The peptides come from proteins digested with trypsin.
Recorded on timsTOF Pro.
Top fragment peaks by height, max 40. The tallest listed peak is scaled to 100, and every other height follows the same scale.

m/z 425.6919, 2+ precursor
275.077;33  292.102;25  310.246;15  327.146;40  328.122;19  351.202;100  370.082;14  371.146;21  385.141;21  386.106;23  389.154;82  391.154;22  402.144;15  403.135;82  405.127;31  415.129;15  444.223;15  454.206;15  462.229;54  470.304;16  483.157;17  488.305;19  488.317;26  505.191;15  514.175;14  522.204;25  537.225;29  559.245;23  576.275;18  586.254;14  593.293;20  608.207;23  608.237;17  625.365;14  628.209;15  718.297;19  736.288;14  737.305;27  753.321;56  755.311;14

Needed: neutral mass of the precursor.
849.369 Da, from (m/z − 1.00728) × 2.

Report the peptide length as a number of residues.
7 residues.

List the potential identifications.
1. PC[+57.0215]NQFGK: 0.85
2. something else: 0.15

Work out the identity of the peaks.
351.202 y3; 462.229 y4-17; 483.157 b4-17; 576.275 y5-17; 593.293 y5; 753.321 y6

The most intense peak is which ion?
The ion y3 accounts for m/z 351.202: the last 3 residues (FGK), charge 1+.

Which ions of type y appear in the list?
y3, y5 and y6.